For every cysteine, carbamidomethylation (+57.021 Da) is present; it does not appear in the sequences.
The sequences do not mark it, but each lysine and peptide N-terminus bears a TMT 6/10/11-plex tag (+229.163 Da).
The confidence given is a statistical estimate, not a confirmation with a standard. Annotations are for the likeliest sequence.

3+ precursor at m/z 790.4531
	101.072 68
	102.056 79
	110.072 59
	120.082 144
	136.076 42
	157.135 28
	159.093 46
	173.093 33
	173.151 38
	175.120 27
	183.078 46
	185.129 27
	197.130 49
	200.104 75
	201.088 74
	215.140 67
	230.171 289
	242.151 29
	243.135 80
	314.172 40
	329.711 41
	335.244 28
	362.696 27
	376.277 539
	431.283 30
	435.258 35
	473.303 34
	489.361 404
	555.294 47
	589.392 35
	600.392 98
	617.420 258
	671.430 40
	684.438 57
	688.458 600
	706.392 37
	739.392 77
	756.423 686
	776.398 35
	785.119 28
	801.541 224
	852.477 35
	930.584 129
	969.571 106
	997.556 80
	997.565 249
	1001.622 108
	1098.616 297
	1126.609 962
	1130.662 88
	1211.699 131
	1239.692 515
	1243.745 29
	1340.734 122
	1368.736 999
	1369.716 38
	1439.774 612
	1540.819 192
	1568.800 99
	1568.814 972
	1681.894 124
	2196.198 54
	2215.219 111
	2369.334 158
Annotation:
376.277 y1
489.361 y2
617.420 y3
688.458 y4
801.541 y5
930.584 y6
1001.622 y7
1130.662 y8
1243.745 y9
473.303 b2
756.423 b5
435.258 b6++
997.565 b7
1126.609 b8
1239.692 b9
1368.736 b10
1439.774 b11
1568.814 b12
1681.894 b13
600.392 y3-NH3
671.430 y4-NH3
739.392 b5-NH3
852.477 b6-NH3
555.294 b8-NH3++
776.398 b12-NH3++
969.571 a7
1098.616 a8
1211.699 a9
1340.734 a10
1540.819 a12
157.135 internal IA-CO
173.093 internal EA-CO
183.078 internal EA-H2O
185.129 internal IA
200.104 internal AQ
201.088 internal EA
215.140 internal EL-CO
242.151 internal IQ
243.135 internal EL
314.172 internal LEA
101.072 imm Q
102.056 imm E
230.171 tag ion
Ranking:
1. SRPADIQELEAEIAQLK: 99%
Formula: C98[13C]8H179N25[15N]2O33 | Source protein: ATP-dependent Clp protease ATP-binding subunit (clpC2, Q0K1F3) | Position in protein: 495-511 | Species: Cupriavidus necator | Measured neutral mass: 2368.337 Da | Termini: one end was not made by the enzyme | Residues whose order the peaks leave open: S1-R2, P3-D5

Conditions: Sampled organism(s): Cupriavidus necator H16. Recorded for this sample: strain: H16; material: cells. Proteolysis was carried out with trypsin. The experiment used Q Exactive as its mass spectrometer. The software merged each recognised isotope cluster into one peak at charge 1.